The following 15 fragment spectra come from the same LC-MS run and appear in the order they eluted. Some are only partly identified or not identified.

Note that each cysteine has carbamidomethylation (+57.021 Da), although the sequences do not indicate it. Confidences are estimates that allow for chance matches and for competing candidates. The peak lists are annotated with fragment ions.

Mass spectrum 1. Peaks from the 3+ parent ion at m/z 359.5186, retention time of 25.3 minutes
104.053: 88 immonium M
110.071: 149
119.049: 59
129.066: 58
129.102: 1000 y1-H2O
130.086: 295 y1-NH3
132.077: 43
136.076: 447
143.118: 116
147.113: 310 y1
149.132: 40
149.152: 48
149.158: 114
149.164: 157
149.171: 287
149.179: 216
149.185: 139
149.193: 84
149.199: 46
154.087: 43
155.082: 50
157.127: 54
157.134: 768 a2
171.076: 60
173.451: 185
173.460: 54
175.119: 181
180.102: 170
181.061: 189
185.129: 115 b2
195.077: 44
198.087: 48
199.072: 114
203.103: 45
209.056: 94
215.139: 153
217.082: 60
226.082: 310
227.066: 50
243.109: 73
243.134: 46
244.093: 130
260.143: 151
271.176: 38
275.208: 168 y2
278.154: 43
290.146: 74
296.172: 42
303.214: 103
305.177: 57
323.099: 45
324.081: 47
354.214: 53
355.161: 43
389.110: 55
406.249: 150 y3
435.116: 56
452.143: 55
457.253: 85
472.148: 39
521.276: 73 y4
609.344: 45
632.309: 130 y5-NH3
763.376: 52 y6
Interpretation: ALENQDMKK 99%

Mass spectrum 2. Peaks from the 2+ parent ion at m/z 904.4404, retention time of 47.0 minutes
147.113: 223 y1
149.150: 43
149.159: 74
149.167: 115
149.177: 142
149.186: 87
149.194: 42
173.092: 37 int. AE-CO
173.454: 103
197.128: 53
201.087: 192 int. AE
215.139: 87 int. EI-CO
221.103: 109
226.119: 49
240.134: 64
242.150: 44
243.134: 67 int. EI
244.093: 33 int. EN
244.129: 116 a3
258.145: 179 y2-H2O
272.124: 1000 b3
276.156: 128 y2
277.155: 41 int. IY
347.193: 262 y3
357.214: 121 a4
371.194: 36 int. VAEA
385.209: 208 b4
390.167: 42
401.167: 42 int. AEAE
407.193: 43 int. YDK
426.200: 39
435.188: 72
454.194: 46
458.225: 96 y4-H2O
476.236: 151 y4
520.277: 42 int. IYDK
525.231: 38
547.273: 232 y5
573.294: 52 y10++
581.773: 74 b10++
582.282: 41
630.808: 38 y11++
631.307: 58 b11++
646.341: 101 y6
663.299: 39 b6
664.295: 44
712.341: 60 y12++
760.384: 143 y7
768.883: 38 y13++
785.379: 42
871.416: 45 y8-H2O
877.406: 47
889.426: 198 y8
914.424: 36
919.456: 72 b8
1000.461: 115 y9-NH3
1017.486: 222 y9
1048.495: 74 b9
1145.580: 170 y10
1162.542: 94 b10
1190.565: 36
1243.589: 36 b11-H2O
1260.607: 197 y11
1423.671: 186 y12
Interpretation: AAEIYDKQENVAEAEK 99%

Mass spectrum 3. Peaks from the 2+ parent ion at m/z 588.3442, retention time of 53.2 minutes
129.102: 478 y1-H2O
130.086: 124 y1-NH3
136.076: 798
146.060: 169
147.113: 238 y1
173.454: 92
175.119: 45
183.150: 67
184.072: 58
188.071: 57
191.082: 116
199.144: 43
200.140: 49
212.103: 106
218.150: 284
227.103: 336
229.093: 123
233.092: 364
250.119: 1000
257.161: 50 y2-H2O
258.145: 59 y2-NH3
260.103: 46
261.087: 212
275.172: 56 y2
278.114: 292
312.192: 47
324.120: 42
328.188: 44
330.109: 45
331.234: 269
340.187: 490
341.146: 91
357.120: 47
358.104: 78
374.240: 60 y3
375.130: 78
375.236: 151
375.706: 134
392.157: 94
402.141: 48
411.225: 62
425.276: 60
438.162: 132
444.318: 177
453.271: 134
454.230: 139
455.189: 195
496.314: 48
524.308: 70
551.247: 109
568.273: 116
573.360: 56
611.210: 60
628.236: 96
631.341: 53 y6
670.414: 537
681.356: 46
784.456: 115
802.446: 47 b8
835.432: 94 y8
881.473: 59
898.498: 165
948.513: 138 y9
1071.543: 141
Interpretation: KVIGFGAEVQK 90%
Probable co-eluting peptide: NYNNPEIIAK [z=2] - y2 218.150, b2 278.114, y3 331.234, b3 392.157, y4 444.318, y5 573.360, y6 670.414, y7 784.456, y8 898.498

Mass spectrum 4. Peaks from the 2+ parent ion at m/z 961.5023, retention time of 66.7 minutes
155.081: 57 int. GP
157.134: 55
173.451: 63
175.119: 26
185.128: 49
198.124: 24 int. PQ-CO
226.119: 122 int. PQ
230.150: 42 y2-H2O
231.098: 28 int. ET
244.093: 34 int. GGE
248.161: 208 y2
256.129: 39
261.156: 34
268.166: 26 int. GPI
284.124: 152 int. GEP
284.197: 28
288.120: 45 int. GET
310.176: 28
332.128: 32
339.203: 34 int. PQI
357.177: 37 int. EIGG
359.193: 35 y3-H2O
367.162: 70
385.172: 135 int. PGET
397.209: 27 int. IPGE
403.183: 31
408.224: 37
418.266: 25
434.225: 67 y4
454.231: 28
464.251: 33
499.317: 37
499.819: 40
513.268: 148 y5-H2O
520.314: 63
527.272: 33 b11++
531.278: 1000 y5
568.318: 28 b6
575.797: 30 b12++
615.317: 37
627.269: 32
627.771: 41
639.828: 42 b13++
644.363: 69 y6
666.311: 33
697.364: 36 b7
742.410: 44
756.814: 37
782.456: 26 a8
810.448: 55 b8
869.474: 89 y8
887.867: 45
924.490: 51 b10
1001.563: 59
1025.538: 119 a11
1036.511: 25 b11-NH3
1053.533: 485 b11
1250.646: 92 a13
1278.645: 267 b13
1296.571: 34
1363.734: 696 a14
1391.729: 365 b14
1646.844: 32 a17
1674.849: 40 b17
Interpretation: SGGPIREIGGEPQIPGETK 99%

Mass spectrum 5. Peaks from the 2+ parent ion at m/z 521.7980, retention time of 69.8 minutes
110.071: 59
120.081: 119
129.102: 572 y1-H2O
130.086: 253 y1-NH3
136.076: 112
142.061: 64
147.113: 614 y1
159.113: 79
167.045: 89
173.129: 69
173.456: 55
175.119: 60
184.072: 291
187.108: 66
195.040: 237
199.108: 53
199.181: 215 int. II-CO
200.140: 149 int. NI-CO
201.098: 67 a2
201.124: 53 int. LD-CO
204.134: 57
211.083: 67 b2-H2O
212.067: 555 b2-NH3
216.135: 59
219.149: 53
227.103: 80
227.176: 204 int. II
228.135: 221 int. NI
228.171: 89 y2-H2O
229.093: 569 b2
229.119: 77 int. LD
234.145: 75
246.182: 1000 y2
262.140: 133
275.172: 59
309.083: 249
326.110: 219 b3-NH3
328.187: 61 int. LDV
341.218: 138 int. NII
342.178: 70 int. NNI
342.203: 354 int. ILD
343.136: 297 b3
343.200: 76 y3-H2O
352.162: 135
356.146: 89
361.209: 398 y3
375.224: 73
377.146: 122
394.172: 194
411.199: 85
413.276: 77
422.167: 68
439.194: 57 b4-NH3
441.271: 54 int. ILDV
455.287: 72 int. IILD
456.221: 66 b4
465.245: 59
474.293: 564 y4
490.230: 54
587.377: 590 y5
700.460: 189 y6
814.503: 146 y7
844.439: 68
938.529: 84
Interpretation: NNNIILDVK 99%

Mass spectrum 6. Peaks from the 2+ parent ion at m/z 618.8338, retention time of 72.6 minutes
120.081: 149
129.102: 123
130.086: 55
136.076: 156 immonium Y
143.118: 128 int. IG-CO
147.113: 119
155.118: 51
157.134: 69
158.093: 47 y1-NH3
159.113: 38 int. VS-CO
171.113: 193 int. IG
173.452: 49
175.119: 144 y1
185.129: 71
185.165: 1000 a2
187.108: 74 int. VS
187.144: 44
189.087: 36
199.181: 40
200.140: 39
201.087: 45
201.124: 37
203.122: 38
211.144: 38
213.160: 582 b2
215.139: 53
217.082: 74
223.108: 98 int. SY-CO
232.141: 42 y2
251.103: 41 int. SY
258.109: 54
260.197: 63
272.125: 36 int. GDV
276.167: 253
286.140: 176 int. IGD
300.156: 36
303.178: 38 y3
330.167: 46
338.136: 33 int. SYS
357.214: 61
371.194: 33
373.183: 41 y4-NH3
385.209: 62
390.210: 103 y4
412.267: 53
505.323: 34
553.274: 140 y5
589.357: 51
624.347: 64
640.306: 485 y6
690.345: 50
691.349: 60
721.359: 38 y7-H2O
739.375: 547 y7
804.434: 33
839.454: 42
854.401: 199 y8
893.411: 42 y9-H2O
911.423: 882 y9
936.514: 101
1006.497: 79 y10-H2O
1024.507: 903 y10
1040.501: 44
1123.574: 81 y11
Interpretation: IVIGDVSYSAGR 99%
Probable co-eluting peptide: IAAEGLIFDEATPDHKK [z=3] - y1 147.113, b2 185.129, b4 385.209, y3 412.267, y5 624.347, y9 1040.501

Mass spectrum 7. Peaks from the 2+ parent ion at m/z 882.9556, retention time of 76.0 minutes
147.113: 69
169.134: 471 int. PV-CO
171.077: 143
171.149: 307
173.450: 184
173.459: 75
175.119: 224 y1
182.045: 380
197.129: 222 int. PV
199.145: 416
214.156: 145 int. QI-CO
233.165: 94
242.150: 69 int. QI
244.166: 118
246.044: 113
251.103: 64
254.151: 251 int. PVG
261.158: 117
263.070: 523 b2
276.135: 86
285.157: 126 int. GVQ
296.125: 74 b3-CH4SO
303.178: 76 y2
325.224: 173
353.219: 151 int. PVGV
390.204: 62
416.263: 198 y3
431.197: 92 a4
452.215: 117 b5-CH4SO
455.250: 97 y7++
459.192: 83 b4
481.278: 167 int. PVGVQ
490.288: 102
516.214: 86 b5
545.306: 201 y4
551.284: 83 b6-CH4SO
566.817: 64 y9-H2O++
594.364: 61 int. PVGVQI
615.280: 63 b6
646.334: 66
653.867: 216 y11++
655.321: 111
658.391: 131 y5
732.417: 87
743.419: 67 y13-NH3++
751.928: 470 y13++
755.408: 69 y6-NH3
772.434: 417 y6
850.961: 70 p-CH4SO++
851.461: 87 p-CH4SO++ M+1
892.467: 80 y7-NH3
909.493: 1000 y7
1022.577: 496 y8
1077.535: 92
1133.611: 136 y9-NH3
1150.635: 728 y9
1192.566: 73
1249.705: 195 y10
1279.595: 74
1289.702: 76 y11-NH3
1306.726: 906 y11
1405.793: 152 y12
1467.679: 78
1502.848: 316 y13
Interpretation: DM[Oxidation]PVGVQIHNIELQR 99%

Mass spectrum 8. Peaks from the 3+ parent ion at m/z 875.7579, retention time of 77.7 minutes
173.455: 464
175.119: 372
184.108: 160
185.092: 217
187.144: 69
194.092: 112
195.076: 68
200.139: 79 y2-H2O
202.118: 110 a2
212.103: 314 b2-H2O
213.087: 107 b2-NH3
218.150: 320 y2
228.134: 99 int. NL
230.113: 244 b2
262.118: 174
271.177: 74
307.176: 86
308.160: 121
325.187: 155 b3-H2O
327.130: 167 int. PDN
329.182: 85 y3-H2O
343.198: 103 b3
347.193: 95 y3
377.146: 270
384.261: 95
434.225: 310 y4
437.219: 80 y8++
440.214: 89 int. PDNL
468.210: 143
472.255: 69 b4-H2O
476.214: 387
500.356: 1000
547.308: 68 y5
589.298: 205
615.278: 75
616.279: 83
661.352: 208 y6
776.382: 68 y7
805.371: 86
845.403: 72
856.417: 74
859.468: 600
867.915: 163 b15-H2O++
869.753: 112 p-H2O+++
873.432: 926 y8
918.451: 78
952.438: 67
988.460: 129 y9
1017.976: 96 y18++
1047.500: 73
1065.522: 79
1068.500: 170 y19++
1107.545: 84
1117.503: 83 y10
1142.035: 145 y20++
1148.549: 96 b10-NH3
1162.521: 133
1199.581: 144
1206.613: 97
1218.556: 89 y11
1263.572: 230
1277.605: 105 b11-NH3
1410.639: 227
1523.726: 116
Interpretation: QTLFTTTDRTELTEDPDNLSEAK 99%

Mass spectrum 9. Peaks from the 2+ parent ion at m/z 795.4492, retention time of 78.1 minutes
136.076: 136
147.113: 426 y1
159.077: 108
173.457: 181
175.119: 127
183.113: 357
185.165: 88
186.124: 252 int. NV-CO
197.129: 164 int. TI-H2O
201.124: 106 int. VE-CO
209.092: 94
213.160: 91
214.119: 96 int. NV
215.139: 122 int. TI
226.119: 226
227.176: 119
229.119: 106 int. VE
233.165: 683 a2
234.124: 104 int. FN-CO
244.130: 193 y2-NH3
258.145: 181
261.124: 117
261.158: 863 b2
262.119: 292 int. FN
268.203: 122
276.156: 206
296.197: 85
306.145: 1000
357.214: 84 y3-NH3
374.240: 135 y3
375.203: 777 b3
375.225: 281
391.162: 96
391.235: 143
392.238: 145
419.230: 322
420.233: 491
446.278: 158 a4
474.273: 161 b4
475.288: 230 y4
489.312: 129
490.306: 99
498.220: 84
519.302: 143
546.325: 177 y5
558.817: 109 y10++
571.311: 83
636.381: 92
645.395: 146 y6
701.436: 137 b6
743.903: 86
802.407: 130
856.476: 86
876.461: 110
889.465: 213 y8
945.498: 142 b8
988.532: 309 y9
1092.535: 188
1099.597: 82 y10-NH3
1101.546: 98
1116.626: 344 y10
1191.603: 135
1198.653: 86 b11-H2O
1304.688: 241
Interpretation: IFNVKVEDVATINK 99%

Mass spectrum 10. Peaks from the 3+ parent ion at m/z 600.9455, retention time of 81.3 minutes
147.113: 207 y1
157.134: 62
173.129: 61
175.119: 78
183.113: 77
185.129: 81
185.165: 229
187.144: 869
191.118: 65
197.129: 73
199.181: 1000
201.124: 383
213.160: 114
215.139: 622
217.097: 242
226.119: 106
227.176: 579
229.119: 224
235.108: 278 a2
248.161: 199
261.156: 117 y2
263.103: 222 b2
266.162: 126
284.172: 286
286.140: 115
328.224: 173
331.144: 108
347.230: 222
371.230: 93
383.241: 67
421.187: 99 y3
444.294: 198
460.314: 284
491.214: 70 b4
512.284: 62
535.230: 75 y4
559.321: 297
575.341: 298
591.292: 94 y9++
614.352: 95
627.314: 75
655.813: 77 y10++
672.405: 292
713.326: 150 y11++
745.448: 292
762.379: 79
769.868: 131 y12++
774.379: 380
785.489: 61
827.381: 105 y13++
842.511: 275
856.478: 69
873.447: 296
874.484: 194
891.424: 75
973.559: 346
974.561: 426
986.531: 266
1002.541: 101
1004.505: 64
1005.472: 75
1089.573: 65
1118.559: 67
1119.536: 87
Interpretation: FDIDETRFIENCNK 90%

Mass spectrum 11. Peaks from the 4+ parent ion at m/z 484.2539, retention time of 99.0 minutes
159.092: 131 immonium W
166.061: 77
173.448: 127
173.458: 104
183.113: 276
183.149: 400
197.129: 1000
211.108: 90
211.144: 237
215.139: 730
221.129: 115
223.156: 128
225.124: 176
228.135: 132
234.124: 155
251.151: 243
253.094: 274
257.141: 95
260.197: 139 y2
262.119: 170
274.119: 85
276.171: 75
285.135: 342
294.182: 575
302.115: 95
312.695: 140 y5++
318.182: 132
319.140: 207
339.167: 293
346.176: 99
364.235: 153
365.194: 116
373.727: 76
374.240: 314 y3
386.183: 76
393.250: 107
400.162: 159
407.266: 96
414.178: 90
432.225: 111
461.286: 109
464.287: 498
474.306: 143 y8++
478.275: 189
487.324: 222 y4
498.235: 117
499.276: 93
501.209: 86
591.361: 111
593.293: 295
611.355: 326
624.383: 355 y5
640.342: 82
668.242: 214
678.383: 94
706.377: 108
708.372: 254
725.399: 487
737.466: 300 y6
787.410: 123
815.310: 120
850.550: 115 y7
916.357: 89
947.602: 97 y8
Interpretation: ATFHDWNDPLLHINLK 90%

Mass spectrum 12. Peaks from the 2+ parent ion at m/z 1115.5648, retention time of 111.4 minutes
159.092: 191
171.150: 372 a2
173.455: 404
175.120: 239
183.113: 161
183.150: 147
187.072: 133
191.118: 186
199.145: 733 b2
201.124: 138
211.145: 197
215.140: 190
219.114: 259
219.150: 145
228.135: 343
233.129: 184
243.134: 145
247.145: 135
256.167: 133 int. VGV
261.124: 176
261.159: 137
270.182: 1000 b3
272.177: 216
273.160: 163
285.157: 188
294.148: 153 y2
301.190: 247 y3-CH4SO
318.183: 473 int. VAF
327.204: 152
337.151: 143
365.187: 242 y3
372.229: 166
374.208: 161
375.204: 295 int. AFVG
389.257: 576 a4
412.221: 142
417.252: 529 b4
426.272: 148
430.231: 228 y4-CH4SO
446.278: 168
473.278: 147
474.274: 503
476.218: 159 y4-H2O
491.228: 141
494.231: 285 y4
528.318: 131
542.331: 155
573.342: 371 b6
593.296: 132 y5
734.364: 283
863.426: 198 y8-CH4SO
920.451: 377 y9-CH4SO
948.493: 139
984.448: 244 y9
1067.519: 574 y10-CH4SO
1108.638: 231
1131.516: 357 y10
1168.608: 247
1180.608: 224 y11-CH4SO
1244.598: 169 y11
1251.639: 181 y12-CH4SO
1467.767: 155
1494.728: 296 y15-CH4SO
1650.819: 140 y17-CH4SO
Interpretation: VVAFVGVGDAAIFGGNYVEAM[Oxidation]K 99%

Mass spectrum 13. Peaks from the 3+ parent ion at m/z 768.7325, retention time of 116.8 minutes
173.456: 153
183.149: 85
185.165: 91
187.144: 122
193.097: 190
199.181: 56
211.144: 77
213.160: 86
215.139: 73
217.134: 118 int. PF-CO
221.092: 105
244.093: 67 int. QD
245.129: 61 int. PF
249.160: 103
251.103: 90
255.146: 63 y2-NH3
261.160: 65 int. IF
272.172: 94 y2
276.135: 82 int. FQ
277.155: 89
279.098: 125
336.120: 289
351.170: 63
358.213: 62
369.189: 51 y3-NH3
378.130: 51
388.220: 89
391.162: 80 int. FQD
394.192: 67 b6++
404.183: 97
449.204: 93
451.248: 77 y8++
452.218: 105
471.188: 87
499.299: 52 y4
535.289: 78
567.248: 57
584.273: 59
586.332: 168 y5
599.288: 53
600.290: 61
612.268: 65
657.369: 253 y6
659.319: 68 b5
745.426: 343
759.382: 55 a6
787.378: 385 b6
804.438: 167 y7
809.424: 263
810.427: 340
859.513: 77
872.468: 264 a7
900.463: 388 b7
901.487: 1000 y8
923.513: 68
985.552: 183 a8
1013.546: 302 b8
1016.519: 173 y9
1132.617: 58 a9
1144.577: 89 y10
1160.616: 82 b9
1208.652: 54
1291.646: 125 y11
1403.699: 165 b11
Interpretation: IREEMQIIFQDPFASLNPR 50% or LREEMQIIFQDPFASLNPR 50%

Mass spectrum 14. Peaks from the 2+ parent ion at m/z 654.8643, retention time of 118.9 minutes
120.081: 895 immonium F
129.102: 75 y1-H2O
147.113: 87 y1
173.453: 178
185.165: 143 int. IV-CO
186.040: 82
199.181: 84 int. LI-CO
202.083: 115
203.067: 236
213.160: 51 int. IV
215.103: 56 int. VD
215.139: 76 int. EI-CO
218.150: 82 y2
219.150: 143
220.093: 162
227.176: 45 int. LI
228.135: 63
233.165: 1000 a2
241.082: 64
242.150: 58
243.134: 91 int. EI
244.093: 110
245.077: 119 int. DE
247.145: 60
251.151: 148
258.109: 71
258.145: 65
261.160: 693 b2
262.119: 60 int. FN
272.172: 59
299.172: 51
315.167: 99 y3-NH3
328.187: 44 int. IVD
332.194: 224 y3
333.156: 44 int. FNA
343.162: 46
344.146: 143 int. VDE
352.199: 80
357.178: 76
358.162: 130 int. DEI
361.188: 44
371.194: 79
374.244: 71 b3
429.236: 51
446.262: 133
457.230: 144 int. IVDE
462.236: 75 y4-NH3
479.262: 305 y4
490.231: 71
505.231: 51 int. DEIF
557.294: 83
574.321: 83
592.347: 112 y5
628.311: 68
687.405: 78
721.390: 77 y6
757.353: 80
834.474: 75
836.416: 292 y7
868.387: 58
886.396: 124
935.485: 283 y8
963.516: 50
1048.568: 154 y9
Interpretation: FLIVDEIFNAK 99%
Probable co-eluting peptide: LHTFEEEIEFIQGLEK [z=3] - b2 251.151, b3 352.199, y4 446.262, y5 574.321, b5 628.311, y6 687.405, b6 757.353, y7 834.474, b7 886.396, y8 963.516

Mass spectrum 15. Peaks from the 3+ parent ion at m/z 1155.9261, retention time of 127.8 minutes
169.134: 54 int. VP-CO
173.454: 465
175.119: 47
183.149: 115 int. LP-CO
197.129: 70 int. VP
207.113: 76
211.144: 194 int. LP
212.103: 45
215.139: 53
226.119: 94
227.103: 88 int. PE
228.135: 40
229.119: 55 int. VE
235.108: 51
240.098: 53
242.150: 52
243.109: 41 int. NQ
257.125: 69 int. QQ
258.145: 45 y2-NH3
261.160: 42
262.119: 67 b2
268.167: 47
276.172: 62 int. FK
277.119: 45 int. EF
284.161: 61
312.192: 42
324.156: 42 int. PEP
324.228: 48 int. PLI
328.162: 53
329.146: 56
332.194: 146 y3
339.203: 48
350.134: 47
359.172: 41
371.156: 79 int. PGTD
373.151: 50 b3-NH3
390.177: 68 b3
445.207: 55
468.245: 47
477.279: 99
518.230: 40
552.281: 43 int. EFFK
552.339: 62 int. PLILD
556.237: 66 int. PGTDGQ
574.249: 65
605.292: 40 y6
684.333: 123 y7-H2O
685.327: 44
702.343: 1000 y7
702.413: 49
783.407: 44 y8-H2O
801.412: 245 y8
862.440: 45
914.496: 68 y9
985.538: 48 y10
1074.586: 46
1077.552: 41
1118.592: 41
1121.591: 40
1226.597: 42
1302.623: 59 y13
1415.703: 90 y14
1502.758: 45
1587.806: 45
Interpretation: FNQQYGVEFFKLPEPLILDDSAIVPGTDGQK 90%

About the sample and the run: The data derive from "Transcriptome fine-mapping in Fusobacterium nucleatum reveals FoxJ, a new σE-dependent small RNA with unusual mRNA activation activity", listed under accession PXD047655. Species sampled: Fusobacterium nucleatum subsp. nucleatum ATCC 23726. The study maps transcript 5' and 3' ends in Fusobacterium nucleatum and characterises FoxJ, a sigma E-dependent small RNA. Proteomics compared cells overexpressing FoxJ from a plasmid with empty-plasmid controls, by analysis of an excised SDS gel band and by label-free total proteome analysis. The proteins underwent trypsin digestion. Setup: Orbitrap Fusion, HCD.